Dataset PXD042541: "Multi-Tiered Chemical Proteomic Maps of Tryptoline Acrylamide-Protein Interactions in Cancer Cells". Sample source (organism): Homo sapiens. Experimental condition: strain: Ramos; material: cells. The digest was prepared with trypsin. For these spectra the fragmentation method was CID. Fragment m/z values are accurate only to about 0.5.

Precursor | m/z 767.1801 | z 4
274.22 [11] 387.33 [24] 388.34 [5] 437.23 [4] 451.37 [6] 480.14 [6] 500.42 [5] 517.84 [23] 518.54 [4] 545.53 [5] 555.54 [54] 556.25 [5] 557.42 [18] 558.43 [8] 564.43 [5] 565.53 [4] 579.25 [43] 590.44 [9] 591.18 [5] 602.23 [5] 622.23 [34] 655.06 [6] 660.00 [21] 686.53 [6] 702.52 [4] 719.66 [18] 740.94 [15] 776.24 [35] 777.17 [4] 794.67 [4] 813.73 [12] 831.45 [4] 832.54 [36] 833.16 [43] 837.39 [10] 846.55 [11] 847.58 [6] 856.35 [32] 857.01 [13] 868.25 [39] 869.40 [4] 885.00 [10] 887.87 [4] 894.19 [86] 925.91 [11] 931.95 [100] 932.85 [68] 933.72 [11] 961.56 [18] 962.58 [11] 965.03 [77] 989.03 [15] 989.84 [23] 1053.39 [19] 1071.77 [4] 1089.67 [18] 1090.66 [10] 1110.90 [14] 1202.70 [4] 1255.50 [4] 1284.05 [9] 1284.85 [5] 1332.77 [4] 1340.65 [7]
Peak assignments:
274.22 y2 +VR
387.33 y3 +I
500.42 y4 +L
557.42 y5 +G
686.53 y6 +E
846.55 y7 +C[Carbamidomethyl]
961.56 y8 +D
1089.67 y9 +Q
545.53 y9++
1202.70 y10 +L
590.44 b5++
655.06 b6++ +E
719.66 b7++ +E
776.24 b8++ +L
832.54 b9++ +I
868.25 b10++ +A
989.03 b12++ +EL
1053.39 b13++ +Q
1110.90 b14++ +D
1255.50 b16++ +C[Carbamidomethyl]E
1284.05 b17++ +G
388.34 y3 M+1
558.43 y5 M+1
847.58 y7 M+1
962.58 y8 M+1
1090.66 y9 M+1
Putative peptide: [TMTpro]-QNLSK[TMTpro]EELIAELQDC[Carbamidomethyl]EGLIVR
Estimated probability: 99%
Next best: none
Modified residues: a TMTpro tag on the N-terminus, a TMTpro tag on K5 and carbamidomethylation on C15; Calculated mass: 3064.6724 Da; Error: +6.2 ppm; Intensity explained: 32%; Protein: D-3-phosphoglycerate dehydrogenase (PHGDH, O43175); Residues: 34-54; Measured neutral mass: 3064.691 Da; Residues whose order the peaks leave open: Q1-K5, V20-R21